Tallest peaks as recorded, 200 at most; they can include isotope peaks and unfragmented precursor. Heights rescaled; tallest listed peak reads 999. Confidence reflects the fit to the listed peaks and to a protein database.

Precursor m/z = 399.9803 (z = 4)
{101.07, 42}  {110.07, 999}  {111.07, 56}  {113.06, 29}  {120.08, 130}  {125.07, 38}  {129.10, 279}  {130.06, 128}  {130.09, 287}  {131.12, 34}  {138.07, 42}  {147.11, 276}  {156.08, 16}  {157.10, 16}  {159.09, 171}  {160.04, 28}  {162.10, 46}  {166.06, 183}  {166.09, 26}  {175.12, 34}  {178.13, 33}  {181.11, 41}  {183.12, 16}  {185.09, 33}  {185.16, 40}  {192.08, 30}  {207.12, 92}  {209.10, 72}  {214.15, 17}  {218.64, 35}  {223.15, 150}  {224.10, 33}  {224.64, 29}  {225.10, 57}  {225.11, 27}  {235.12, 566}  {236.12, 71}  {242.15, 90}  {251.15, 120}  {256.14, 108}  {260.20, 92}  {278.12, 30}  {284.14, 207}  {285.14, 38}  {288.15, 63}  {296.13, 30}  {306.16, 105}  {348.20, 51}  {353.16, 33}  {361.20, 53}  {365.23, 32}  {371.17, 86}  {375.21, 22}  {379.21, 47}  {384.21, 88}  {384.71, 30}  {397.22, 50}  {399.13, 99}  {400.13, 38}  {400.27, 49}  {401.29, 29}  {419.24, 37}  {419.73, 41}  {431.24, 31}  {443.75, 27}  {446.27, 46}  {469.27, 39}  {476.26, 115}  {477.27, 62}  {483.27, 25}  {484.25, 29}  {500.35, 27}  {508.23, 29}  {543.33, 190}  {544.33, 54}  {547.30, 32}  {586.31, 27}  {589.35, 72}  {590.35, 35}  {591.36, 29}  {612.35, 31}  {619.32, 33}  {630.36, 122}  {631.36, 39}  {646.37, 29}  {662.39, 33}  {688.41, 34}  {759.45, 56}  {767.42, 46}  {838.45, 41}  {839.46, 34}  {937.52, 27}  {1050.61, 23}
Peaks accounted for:
147.11	y1
260.20	y2
446.27	y3
543.33	y4
630.36	y5
767.42	y6
384.21	y6^2
838.45	y7
419.73	y7^2
937.52	y8
469.27	y8^2
1050.61	y9
646.37	y11^2
306.16	b3
419.24	b4
547.30	b5
759.45	b7
129.10	y1-18
130.09	y1-17
612.35	y5-18
375.21	y6-18^2
288.15	b3-18
157.10	internal-SP-28
181.11	internal-AH-28
185.09	internal-SP
207.12	internal-PH-28
209.10	internal-AH
214.15	internal-IQ-28
223.15	internal-HI-28
225.10	internal-HS
235.12	internal-PH
242.15	internal-IQ
251.15	internal-HI
256.14	internal-PW-28
278.12	internal-AHS-18
284.14	internal-PW
296.13	internal-AHS
348.20	internal-PHI
353.16	internal-SPW-18
371.17	internal-SPW
379.21	internal-HIQ
397.22	internal-PWL
476.26	internal-PHIQ
484.25	internal-SPWL
508.23	internal-HSPW
589.35	internal-PHIQL
688.41	internal-PHIQLV
101.07	imm(Q)
110.07	imm(H)
159.09	imm(W)
111.07	imm(H) M+1
236.12	internal-PH M+1
285.14	internal-PW M+1
384.71	y6^2 M+1
544.33	y4 M+1
590.35	internal-PHIQL M+1
631.36	y5 M+1
839.46	y7 M+1
Call: APHIQLVAHSPWLK
Confidence: confident, 99%
Modified residues: none; Error: -1.0 ppm; Share of listed intensity explained: 78%; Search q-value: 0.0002; Order not shown by the fragments: A1-H3

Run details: The origin of the sample is Rattus norvegicus. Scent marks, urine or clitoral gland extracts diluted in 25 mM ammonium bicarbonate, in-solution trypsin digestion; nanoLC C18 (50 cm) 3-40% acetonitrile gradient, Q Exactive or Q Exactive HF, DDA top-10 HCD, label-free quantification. Experimental condition: method: nanoLC-MS/MS, data-dependent acquisition, label-free. Digestion: trypsin.